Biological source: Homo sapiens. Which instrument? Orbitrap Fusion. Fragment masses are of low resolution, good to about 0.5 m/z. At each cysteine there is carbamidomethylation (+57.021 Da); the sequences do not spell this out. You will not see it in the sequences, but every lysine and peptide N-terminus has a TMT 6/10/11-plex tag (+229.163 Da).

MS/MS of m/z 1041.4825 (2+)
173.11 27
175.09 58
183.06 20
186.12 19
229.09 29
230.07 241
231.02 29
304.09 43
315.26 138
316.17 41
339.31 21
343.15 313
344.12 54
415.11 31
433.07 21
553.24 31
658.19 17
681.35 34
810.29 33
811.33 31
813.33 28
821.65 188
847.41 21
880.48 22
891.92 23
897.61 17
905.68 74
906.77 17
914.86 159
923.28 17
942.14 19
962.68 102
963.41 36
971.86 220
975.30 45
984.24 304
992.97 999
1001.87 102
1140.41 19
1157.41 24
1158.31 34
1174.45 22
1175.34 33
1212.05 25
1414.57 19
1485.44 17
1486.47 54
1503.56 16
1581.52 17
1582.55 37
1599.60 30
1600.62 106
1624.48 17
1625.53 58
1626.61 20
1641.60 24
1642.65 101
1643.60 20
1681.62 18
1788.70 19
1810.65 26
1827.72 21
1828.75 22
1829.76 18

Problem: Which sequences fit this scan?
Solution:
1. LPLQES(ph)EEEEREER | 0.99

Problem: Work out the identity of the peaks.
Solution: 175.09 = y1, 304.09 = y2, 315.26 = a1, 343.15 = b1, 415.11 = y3-H2O, 433.07 = y3, 681.35 = b4, 810.29 = b5, 821.65 = y12²⁺ or y13-H3PO4²⁺, 847.41 = y6, 992.97 = precursor-H3PO4²⁺, 1174.45 = y9-H3PO4, 1625.53 = y12-NH3, 1626.61 = y12-NH3 isotope, 1641.60 = y13-H3PO4, 1642.65 = y12, 1643.60 = y12 isotope

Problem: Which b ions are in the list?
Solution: b1, b4 and b5.

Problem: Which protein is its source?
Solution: Nuclear autoantigen Sp-100 (SP100, P23497), residues 152 to 165.

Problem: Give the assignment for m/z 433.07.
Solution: At m/z 433.07 the ion is y3, which denotes the last 3 residues (EER), charge 1+.

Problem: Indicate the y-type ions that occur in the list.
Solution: y1, y2, y3, y6 and y12.